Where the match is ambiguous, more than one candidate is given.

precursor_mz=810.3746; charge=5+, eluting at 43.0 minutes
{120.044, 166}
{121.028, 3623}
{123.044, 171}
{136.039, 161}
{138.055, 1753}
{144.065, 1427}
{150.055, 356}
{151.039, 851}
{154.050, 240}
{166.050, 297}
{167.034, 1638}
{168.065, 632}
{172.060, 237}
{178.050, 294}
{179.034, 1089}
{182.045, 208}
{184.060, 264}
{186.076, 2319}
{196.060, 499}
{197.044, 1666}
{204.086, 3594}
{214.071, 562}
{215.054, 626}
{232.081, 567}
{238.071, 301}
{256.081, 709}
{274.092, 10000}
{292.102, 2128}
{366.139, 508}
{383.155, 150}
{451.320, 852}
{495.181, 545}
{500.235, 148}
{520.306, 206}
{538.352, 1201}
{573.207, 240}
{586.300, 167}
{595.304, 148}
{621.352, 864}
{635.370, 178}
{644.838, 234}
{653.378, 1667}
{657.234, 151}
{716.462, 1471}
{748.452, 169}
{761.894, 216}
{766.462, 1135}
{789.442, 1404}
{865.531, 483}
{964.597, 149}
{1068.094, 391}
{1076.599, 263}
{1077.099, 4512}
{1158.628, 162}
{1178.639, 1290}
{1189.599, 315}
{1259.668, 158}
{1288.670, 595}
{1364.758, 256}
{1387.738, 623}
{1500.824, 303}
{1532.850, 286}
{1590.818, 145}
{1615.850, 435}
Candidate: (tmtpro)-SQTPAPSSEVVLDSK(tmtpro) + O-linked sugar of composition HexNAc2Hex2NeuAc4 (+1894.646 Da) (site open) (prob. 0.90)
Precursor neutral mass: 4046.837 Da
Ion assignments: ox HexNAc fragment 138.06, ox HexNAc fragment 144.07, ox HexNAc-2H2O 168.07, ox HexNAc-H2O 186.08, ox HexNAc 204.09, ox NeuAc-H2O 274.09, ox NeuAc 292.10, ox HexHexNAc 366.14, y(1) 451.32, internal-PSSEV 500.24, b(2) 520.31, y(2) 538.35, b(3) 621.35, y(3)-H2O 635.37, y(3) 653.38, ox HexHexNAcNeuAc 657.23, y(4)-H2O 748.45, y(4) 766.46, b(5) 789.44, y(5) 865.53, y(6) 964.60, Y0++ 1077.10, Y1++ 1178.64, b(9) 1189.60, b(10) 1288.67, y(10) 1364.76, b(11) 1387.74, b(12) 1500.82, y(12) 1532.85, b(13) 1615.85

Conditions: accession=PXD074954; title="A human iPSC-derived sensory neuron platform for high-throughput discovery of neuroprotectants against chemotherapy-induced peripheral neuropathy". Taxon: Homo sapiens. The sample: run type: fraction series; extract: Fe-NTA phosphopeptide enrichment; fraction: 7. Peptides were generated by digestion with trypsin. The mass spectrometer used was Orbitrap Ascend, with HCD as the fragmentation method.